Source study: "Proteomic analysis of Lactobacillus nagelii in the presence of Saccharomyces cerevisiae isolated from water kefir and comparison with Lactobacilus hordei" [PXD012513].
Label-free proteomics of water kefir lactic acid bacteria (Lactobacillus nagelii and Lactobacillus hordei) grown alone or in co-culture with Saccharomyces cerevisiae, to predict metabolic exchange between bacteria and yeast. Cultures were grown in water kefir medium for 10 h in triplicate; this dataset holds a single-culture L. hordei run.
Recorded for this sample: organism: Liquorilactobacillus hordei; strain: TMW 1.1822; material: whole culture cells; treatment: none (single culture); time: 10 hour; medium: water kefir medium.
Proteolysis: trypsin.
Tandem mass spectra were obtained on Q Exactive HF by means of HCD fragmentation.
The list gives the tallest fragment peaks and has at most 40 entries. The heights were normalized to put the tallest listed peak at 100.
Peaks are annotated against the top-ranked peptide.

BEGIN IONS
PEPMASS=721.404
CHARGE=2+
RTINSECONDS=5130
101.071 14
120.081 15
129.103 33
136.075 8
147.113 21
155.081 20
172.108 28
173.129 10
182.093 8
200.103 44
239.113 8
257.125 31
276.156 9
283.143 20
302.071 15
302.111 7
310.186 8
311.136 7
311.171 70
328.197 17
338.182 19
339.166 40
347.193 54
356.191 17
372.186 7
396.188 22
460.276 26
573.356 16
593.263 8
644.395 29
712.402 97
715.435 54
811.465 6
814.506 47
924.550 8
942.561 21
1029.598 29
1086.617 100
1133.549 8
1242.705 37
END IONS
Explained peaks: 1086.617 y11, 712.402 p-H2O++, 347.193 y3, 715.435 y7, 814.506 y8, 200.103 b2, 339.166 b4-NH3, 1242.705 y13, 129.103 y1-H2O, 257.125 b3, 1029.598 y10, 644.395 y6, 172.108 a2, 460.276 y4, 396.188 b5-NH3, 147.113 y1, 942.561 y9, 338.182 b4-H2O, 356.191 b4, 328.197 a4, 573.356 y5, 101.071 a1, 276.156 y2, 182.093 b2-H2O, 924.550 y9-H2O, 239.113 b3-H2O, 372.186 internal-VGSQ
Suggested sequence: QAGVGSQVAALIAEK (confidence 0.99)
Formula: C62H108N18O21
Intensity explained: 81%
Bond coverage: 13 of 14
Protein's organism: Liquorilactobacillus hordei
Observed mass: 1440.793 Da
Stretches of unproven order: Q1-A2